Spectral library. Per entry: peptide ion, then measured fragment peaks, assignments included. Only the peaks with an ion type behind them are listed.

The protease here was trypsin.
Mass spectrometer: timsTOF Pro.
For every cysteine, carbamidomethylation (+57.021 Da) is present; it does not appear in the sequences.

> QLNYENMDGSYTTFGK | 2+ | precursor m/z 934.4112
214.154 Th / 23 = a2
242.152 Th / 12 = b2
339.165 Th / 75 = b3-17
351.199 Th / 74 = y3
356.191 Th / 34 = b3
407.153 Th / 51 = internal-NYE
418.141 Th / 17 = internal-NMDG
452.248 Th / 58 = y4
491.256 Th / 18 = a4
502.226 Th / 68 = b4-17
519.255 Th / 46 = b4
553.296 Th / 32 = y5
630.286 Th / 29 = b5-18
631.269 Th / 16 = b5-17
648.295 Th / 19 = b5
716.357 Th / 36 = y6
745.310 Th / 35 = b6-17
803.389 Th / 23 = y7
813.836 Th / 37 = y14^2
860.414 Th / 64 = y8
876.359 Th / 21 = b7-17
957.428 Th / 27 = y9-18
975.440 Th / 100 = y9
1106.475 Th / 36 = y10
1220.528 Th / 50 = y11
1221.527 Th / 64 = y11+i
1349.562 Th / 62 = y12
1512.634 Th / 52 = y13
1626.669 Th / 17 = y14
Certainty: 0.99

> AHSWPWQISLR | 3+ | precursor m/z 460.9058
278.120 Th / 61 = b3-18
296.133 Th / 23 = b3
358.207 Th / 26 = y3-17
375.233 Th / 60 = y3
470.307 Th / 35 = y4-18
488.310 Th / 100 = y4
543.291 Th / 33 = y8^2
561.249 Th / 7 = b5-18
599.345 Th / 44 = y5-17
616.373 Th / 14 = y5
802.451 Th / 24 = y6
899.502 Th / 19 = y7
Certainty: 0.90